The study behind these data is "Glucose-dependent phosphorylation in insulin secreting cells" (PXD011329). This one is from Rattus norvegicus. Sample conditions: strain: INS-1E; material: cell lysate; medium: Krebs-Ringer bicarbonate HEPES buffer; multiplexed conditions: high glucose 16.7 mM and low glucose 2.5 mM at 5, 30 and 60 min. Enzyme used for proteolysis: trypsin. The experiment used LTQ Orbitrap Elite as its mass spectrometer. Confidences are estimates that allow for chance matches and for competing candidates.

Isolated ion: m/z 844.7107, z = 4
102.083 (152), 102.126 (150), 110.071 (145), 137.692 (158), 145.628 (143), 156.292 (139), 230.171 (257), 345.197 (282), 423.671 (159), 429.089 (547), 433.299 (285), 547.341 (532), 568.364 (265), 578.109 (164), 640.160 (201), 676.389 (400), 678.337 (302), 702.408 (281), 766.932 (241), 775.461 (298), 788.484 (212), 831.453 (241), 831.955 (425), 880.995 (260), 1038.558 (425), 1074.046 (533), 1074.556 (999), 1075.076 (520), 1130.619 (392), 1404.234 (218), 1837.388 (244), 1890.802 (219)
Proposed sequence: [TMT6plex]-N[Deamidated]GFEPASLK[TMT6plex]EEVGEEAIVELVENGK[TMT6plex] (high, 90%)
Mods: a TMT 6/10/11-plex tag on the N-terminus, deamidation on N1, a TMT 6/10/11-plex tag on K9 and a TMT 6/10/11-plex tag on K25 | Elemental formula: C141[13C]12H246N31[15N]3O50 | Theoretical neutral mass: 3374.8066 Da | Mass error: +2.1 ppm | Explained intensity: 63% | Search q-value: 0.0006 | Protein: Myosin-9 (Myh9, Q62812) | Location: 39-63 | Protein's organism: Rattus norvegicus
Fragment ions:
b16^2 isotope: 1074.556
b16^2: 1074.046
y3: 547.341
b11^2 isotope: 831.955
b15^2: 1038.558
y4: 676.389
b17^2: 1130.619
b4: 678.337
y5: 775.461
y2: 433.299
b1: 345.197
b9^2: 702.408
b12^2: 880.995
whole tag: 230.171
b10^2: 766.932
b11^2: 831.453